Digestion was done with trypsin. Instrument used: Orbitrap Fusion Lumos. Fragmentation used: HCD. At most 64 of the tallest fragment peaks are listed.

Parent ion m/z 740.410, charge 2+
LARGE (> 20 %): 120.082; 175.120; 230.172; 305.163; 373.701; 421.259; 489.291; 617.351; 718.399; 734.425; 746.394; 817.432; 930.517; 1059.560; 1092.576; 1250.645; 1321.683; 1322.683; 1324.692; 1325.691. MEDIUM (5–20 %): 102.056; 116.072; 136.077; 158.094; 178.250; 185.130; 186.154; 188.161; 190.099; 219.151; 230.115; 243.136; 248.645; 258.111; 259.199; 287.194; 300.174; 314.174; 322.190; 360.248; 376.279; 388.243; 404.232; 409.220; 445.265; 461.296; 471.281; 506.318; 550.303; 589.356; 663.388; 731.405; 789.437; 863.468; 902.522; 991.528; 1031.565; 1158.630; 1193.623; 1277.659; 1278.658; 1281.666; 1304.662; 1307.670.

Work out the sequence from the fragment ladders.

Given a precursor m/z of 740.410 and a charge of 2+, the neutral mass equals 1478.805 Da.

We read the y series from the C-terminus, starting from water plus a proton (19.018):
y1 175.120: +156.102 = R
y2 322.190: +147.070 = F
y3 421.259: +99.069 = V
y4 550.303: +129.044 = E
y5 663.388: +113.085 = L/I
y6 734.425: +71.037 = A
y7 863.468: +129.043 = E
y8 991.528: +128.060 = Q
y9 1092.576: +101.048 = T
y10 1193.623: +101.047 = T
From the last y ion up to MH+: 286.19 = G with the terminal +229.16

Here is the b series, read from the N-terminus and starting from a proton (1.007):
b1 287.194: +286.187 = G with the terminal +229.16
b2 388.243: +101.049 = T
b3 489.291: +101.048 = T
b4 617.351: +128.060 = Q
b5 746.394: +129.043 = E
b6 817.432: +71.038 = A
b7 930.517: +113.085 = L/I
b8 1059.560: +129.043 = E
b9 1158.630: +99.070 = V
How far from the last b ion to MH+ minus water? 303.17 = tentatively F + R, order unknown

For the matched peptide, (+229.16)-GTTQEALEVFR, the calculated mass is 1478.793 Da. The steps do not tell L from I, so the letters chosen there are not shown by the ladders.

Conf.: very strong
Fragment annotation:
102.06 → imm(E)
120.08 → imm(F)
158.09 → y1-NH3+
175.12 → y1+
185.13 → internal-AL
230.12 → internal-TQ
230.17 → cleaved tag
243.14 → internal-LE
258.11 → internal-QE
259.20 → a1+
287.19 → b1+
305.16 → y2-NH3+
314.17 → internal-EAL
322.19 → y2+
360.25 → a2+
388.24 → b2+
404.23 → y3-NH3+
421.26 → y3+
461.30 → a3+
471.28 → b3-H2O+
489.29 → b3+
550.30 → y4+
589.36 → a4+
617.35 → b4+
663.39 → y5+
718.40 → a5+
731.41 → prec-H2O++
734.43 → y6+
746.39 → b5+
789.44 → a6+
817.43 → b6+
863.47 → y7+
902.52 → a7+
930.52 → b7+
991.53 → y8+
1031.57 → a8+
1059.56 → b8+
1092.58 → y9+
1158.63 → b9+
1193.62 → y10+